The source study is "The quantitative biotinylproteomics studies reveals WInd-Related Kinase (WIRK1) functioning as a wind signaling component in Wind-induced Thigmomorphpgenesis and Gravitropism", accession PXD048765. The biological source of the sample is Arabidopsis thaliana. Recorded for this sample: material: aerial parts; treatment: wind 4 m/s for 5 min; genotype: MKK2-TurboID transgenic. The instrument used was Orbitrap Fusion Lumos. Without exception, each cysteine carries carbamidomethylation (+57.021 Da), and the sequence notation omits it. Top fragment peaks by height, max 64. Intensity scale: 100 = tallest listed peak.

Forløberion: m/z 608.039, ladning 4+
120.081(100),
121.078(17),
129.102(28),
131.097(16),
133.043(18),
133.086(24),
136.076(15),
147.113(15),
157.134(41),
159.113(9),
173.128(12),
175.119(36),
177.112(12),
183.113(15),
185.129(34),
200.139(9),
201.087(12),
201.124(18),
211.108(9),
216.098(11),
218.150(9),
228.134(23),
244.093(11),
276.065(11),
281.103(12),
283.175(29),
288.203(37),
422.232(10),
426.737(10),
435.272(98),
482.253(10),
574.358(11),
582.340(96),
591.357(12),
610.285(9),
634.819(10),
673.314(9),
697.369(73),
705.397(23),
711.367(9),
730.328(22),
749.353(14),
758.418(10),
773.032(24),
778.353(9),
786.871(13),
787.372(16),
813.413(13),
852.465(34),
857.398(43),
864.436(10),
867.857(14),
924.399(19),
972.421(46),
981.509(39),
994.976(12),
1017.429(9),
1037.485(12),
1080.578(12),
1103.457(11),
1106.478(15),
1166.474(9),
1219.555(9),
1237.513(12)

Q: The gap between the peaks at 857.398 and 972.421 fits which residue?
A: Subtraction gives 115.023, which matches the residue mass of aspartate (D) (115.027).

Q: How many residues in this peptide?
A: Its length is 19 residues.

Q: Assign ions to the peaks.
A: 175.119 y1, 288.203 y2, 435.272 y3, 582.340 y4, 697.369 y5, 857.398 y6, 972.421 y7, 1103.457 y8, 228.134 b2, 786.871 b13++, 924.399 b15++, 211.108 b2-NH3, 778.353 b13-NH3++, 200.139 a2, 173.128 int(LS-CO), 183.113 int(LS-H2O), 201.124 int(LS), 216.098 int(NE-CO), 244.093 int(NE), 276.065 int(DC), 120.081 imm. F, 133.043 imm. C(cam), 787.372 b13++ M+1

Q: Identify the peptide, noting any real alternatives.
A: INEDEFHKLSLMDCDFFIR (secure, 99%)

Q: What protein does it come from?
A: PLASTID TRANSCRIPTIONALLY ACTIVE protein 6, chloroplastic (PTAC6, Q9XI19), residues 130 to 148.

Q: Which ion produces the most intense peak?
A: Ion imm. F is the peak at m/z 120.081: the immonium ion of phenylalanine.

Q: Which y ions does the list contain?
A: y1, y2, y3, y4, y5, y6, y7 and y8.